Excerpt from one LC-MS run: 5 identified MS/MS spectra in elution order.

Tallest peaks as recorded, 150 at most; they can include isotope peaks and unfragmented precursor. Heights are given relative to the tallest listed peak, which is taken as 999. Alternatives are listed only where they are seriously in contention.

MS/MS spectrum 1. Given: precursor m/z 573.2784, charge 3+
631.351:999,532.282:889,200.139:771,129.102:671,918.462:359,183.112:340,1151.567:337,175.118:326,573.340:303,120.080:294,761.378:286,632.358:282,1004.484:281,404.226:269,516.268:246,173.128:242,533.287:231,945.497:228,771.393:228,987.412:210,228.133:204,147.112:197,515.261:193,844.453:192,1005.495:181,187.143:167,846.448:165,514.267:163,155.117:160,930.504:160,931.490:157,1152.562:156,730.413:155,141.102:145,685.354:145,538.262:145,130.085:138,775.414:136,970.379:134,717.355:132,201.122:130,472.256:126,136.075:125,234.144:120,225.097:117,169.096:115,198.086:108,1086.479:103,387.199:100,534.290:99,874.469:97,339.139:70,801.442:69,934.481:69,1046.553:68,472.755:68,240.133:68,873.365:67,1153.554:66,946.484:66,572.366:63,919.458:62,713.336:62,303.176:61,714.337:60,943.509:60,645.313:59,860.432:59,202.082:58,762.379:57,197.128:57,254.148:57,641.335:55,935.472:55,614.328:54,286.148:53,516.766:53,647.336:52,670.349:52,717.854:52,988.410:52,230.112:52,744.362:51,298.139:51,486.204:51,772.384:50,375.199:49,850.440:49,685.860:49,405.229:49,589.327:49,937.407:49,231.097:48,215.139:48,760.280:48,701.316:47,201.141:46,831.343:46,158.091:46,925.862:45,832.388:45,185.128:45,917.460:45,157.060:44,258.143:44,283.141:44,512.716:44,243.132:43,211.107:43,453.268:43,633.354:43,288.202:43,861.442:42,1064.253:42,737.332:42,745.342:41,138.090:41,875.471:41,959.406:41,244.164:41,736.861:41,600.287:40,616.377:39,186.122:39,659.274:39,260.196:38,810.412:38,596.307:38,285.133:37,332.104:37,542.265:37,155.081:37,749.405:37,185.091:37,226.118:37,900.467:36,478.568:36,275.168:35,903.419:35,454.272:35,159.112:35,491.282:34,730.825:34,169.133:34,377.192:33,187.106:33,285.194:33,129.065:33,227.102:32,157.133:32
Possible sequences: {"NLNSHFC[Carbamidomethyl]NVVQTQR picked at isotope +1": "99%"}
Mods: carbamidomethylation on C7
Residues the ladder does not order: N1-L2, N3-H5
Explained peaks: 120.08 (F immonium), 158.09 (y1-NH3), 175.12 (y1), 200.14 (a2), 201.14 (a2 iso1), 202.08 (internal NS), 211.11 (b2-NH3), 225.10 (internal SH), 228.13 (b2), 230.11 (internal QT), 285.13 (internal HF), 286.15 (y2-NH3), 303.18 (y2), 339.14 (internal NSH), 387.20 (y3-NH3), 404.23 (y3), 405.23 (y3 iso1), 514.27 (y4-H2O), 515.26 (y4-NH3), 516.27 (y4-NH3 iso1), 532.28 (y4), 533.29 (y4 iso1), 534.29 (y4 iso2), 614.33 (y5-NH3), 631.35 (y5), 632.36 (y5 iso1), 713.34 (b6), 714.34 (b6 iso1), 730.41 (y6), 745.34 (y12^2+), 844.45 (y7), 873.37 (b7), 959.41 (a8), 970.38 (b8-NH3), 987.41 (b8), 988.41 (b8 iso1), 1004.48 (y8), 1005.50 (y8 iso1), 1086.48 (b9), 1151.57 (y9), 1152.56 (y9 iso1)

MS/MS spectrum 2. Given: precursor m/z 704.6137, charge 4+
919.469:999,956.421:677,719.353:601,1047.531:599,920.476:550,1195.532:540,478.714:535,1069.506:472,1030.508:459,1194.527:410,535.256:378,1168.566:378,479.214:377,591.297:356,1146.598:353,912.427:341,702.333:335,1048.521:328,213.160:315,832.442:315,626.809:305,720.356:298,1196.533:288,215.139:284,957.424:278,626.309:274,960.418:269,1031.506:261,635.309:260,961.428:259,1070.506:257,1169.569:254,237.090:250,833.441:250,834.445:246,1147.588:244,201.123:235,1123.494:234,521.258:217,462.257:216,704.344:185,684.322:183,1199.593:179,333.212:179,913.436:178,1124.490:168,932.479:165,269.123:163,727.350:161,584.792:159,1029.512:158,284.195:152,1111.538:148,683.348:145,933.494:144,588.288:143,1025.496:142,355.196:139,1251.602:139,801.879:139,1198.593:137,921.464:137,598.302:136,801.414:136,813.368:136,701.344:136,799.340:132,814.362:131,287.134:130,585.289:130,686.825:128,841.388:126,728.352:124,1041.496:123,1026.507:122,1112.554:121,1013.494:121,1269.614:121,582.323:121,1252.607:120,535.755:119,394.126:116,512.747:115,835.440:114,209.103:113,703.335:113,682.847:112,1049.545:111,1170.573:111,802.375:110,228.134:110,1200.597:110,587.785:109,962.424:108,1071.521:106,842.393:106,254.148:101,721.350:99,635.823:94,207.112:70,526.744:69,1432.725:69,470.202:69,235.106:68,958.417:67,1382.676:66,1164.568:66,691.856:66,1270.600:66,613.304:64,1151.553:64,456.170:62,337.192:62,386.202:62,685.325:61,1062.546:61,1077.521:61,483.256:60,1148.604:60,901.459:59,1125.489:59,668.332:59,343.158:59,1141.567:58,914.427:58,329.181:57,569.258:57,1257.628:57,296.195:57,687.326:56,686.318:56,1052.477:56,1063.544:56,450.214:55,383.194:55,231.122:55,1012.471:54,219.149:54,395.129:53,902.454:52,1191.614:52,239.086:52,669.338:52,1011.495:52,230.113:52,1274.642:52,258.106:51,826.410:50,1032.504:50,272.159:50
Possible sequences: {"KHANFENDLVTLGTQVQSIQEESVK picked at isotope +1": "99%"}
Mods: none
Residues the ladder does not order: K1-A3, N4-F5, G13-T14, S23-K25
Explained peaks: 201.12 (internal VT), 209.10 (internal HA), 213.16 (internal LV), 215.14 (internal TL), 228.13 (internal QV), 230.11 (internal TQ), 254.15 (internal TLG-H2O), 258.11 (internal QE), 269.12 (internal GTQ-H2O), 272.16 (internal TLG), 287.13 (internal GTQ), 329.18 (internal TQV), 333.21 (y3), 337.19 (b3), 343.16 (internal NDL), 386.20 (internal GTQV), 462.26 (y4), 470.20 (b8-NH3^2+), 478.71 (b8^2+), 479.21 (b8^2+ iso1), 526.74 (b9-NH3^2+), 535.26 (b9^2+), 535.76 (b9^2+ iso1), 584.79 (b10^2+), 585.29 (b10^2+ iso1), 591.30 (y5), 598.30 (b5), 626.31 (b11-H2O^2+), 626.81 (b11-NH3^2+), 635.31 (b11^2+), 682.85 (b12-H2O^2+), 683.35 (b12-NH3^2+), 691.86 (b12^2+), 701.34 (y6-H2O), 702.33 (y6-NH3), 703.34 (y6-NH3 iso1), 719.35 (y6), 720.36 (y6 iso1), 727.35 (b6), 728.35 (b6 iso1), 826.41 (b15-NH3^2+), 832.44 (y7), 833.44 (y7 iso1), 834.45 (y7 iso2), 841.39 (b7), 842.39 (b7 iso1), 901.46 (y8-H2O), 919.47 (y8), 920.48 (y8 iso1), 956.42 (b8), 957.42 (b8 iso1), 1029.51 (y9-H2O), 1030.51 (y9-NH3), 1031.51 (y9-NH3 iso1), 1032.50 (y9-NH3 iso2), 1047.53 (y9), 1052.48 (b9-NH3), 1069.51 (b9), 1070.51 (b9 iso1), 1146.60 (y10), 1151.55 (b10-NH3), 1168.57 (b10), 1169.57 (b10 iso1), 1170.57 (b10 iso2), 1251.60 (b11-H2O), 1252.61 (b11-H2O iso1), 1257.63 (y11-NH3), 1269.61 (b11), 1274.64 (y11), 1432.73 (y13)

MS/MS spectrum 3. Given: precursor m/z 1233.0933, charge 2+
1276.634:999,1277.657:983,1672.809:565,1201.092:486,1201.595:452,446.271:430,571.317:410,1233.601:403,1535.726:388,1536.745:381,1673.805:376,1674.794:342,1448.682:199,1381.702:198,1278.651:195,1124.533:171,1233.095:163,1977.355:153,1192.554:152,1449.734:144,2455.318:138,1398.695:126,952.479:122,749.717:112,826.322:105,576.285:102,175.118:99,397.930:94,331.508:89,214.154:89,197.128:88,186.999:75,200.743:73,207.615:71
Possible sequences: {"FVDGLM[Oxidation]IHSGDPINEYVDTAVR picked at isotope +1": "90%"}
Mods: oxidation on M6
Residues the ladder does not order: F1-I7, G10-D11, P12-I13, E15-D18, T19-V21
Explained peaks: 175.12 (y1), 446.27 (y4), 952.48 (y8), 1124.53 (b11-CH4SO), 1276.63 (y11), 1398.70 (b13), 1448.68 (y13), 1535.73 (y14), 1672.81 (y15), 1673.81 (y15 iso1)

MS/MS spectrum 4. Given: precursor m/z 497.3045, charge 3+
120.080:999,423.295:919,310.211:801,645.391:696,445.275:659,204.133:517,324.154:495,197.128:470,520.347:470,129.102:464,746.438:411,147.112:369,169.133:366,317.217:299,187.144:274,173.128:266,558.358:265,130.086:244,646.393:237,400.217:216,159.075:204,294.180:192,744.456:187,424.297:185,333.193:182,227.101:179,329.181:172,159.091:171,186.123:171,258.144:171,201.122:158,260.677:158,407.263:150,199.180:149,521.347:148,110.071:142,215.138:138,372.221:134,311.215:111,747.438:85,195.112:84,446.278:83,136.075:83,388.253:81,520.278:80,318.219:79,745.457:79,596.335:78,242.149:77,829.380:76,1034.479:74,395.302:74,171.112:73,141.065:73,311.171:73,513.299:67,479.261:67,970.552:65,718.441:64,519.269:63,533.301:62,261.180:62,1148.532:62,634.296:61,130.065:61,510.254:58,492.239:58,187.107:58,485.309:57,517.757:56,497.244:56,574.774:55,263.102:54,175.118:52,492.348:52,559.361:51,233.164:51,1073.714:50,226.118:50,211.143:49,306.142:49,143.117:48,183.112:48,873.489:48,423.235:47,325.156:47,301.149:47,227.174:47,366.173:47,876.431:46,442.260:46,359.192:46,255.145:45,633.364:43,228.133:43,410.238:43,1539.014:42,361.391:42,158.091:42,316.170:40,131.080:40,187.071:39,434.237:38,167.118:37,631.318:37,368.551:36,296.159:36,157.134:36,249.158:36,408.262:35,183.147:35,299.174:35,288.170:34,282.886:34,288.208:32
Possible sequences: {"PVILPPEVSIGALGK": "99%"}
Mods: none
Error: +0.1 ppm
Residues the ladder does not order: P1-V2, P6-E7
Explained peaks: 129.10 (y1-H2O), 130.09 (y1-NH3), 143.12 (internal IG-CO), 147.11 (y1), 167.12 (internal PP-CO), 169.13 (a2), 171.11 (internal IG), 173.13 (internal SI-CO), 183.11 (internal SI-H2O), 183.15 (internal LP-CO), 186.12 (y2-H2O), 187.11 (y2-NH3), 195.11 (internal PP), 197.13 (b2), 199.18 (internal IL-CO), 201.12 (internal SI), 204.13 (y2), 211.14 (internal LP), 227.10 (internal PE), 227.17 (internal IL), 242.15 (internal IGA), 258.14 (internal SIG), 306.14 (internal PPE-H2O), 310.21 (b3), 311.22 (b3 iso1), 317.22 (y3), 318.22 (y3 iso1), 324.15 (internal PPE), 325.16 (internal PPE iso1), 329.18 (internal SIGA), 388.25 (y4), 395.30 (a4), 423.30 (b4), 424.30 (b4 iso1), 445.28 (y5), 446.28 (y5 iso1), 492.35 (a5), 510.25 (internal PPEVS), 520.35 (b5), 521.35 (b5 iso1), 558.36 (y6), 559.36 (y6 iso1), 645.39 (y7), 646.39 (y7 iso1), 744.46 (y8), 745.46 (y8 iso1), 746.44 (b7), 747.44 (b7 iso1), 970.55 (y10)

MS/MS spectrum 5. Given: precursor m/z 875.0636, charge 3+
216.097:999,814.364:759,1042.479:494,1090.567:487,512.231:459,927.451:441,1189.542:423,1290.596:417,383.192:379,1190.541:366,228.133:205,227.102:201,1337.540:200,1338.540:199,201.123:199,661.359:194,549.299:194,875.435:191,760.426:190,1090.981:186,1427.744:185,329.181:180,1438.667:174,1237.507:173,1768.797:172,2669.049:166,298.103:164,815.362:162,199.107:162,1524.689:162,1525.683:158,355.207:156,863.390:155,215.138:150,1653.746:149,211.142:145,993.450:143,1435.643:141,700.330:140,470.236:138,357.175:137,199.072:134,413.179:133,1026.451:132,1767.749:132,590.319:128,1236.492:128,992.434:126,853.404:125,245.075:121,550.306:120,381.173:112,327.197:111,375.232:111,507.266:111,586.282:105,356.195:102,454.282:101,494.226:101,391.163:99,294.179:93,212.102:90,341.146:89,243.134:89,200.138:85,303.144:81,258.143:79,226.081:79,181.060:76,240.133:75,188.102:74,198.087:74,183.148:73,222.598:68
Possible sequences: {"TNLNPEWNESFTFDLSQEDHAK picked at isotope +1": "90%", "TNLNPEWN[Deamidated]ESFTFDLSQEDHAK": "5%"}
Mods: none
Residues the ladder does not order: T1-N2, N4-N8, S10-F11, S16-E18, H20-K22
Explained peaks under the best match: 188.10 (a2), 198.09 (b2-H2O), 199.07 (b2-NH3), 200.14 (y2-H2O), 201.12 (y2-NH3), 216.10 (b2), 329.18 (b3), 341.15 (internal NPE), 355.21 (y3), 413.18 (internal PEW), 470.24 (y4), 814.36 (y7), 815.36 (y7 iso1), 927.45 (y8), 1042.48 (y9), 1189.54 (y10), 1190.54 (y10 iso1), 1290.60 (y11), 1524.69 (y13), 1525.68 (y13 iso1), 1653.75 (y14)

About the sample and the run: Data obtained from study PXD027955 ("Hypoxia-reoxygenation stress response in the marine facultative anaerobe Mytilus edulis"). The sample is from Mytilus edulis. The sample: material: digestive gland mitochondria; extract: phosphoprotein enrichment; treatment: normoxic control. The digesting enzyme was trypsin. The measurements were made on Q Exactive.